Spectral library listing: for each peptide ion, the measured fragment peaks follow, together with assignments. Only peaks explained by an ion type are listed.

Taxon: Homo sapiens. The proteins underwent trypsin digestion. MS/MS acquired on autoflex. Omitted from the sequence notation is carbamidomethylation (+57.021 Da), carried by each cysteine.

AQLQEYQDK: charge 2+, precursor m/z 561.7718
<pre>
183.073 | 5 "b2-NH3"
265.115 | 5 "int(EY-CO)"
285.189 | 5 "a3"
292.127 | 8 "int(YQ)"
293.110 | 5 "int(EY)"
313.187 | 15 "b3"
372.182 | 6 "y3-H2O"
373.173 | 5 "y3-NH3"
390.194 | 11 "y3"
462.221 | 5 "y7++"
517.249 | 20 "y8-H2O++"
549.224 | 4 "int(QEYQ)"
552.776 | 5 "parent-H2O++"
553.261 | 52 "y4"
664.288 | 14 "y5-H2O"
682.298 | 59 "y5"
792.366 | 7 "y6-H2O"
793.329 | 43 "y6-NH3"
810.359 | 53 "y6"
923.445 | 100 "y7"
1034.489 | 12 "y8-NH3"
</pre>
Match confidence: very strong

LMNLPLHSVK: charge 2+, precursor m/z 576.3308
<pre>
217.134 | 5 "a2"
245.128 | 1 "b2"
325.183 | 4 "int(NLP)"
333.209 | 3 "y3"
348.200 | 4 "int(PLH)"
359.172 | 13 "b3"
435.231 | 5 "int(PLHS)"
444.263 | 2 "a4"
452.260 | 3 "y4-H2O"
470.267 | 22 "y4"
472.254 | 5 "b4"
511.273 | 2 "y9-NH3++"
534.299 | 6 "int(PLHSV)"
567.821 | 1 "parent-NH3++"
583.347 | 4 "y5"
662.397 | 10 "y6-H2O"
663.385 | 1 "y6-NH3"
680.406 | 100 "y6"
793.490 | 23 "y7"
801.428 | 1 "b7-H2O"
889.519 | 3 "y8-H2O"
890.506 | 6 "y8-NH3"
907.534 | 47 "y8"
1020.580 | 1 "y9-H2O"
1038.576 | 14 "y9"
</pre>
Match confidence: very strong